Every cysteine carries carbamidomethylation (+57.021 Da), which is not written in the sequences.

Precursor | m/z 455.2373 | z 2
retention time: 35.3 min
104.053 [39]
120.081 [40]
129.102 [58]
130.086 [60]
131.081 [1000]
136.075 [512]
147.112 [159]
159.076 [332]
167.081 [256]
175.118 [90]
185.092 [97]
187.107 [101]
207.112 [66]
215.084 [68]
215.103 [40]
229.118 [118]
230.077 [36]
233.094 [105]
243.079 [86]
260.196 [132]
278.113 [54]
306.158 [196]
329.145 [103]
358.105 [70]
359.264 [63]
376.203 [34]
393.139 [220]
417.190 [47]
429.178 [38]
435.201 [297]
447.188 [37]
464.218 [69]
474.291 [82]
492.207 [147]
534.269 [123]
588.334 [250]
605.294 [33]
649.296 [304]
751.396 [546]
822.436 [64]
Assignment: SAYNDVIK
Conf.: high, 99%
Other possibilities: -
PTMs: none; Calculated mass: 908.4603 Da; Mass error: -0.3 ppm; Observed mass: 908.460 Da; Residues whose order the peaks leave open: none
Fragment ions:
y1-H2O 129.10
y1-NH3 130.09
a2 131.08
imm. Y 136.08
y1 147.11
b2 159.08
int DV-CO 187.11
int DV 215.10
int ND 230.08
y2 260.20
int YN 278.11
int NDV 329.15
y3 359.26
y6(2+) 376.20
int YND 393.14
y4 474.29
int YNDV 492.21
y5 588.33
y6 751.40
y7 822.44

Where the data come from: Biological source: Marchantia polymorpha. Experimental condition: run type: fraction series; material: thallus with rhizoids; pooled conditions: Tak-1, Tak-2, Mpfer-1, Mpmri-1; extract: strong cation exchange fractionation; fraction: SCX fraction 5. Proteolytic enzyme: trypsin. Which instrument and fragmentation? Q Exactive Plus and HCD.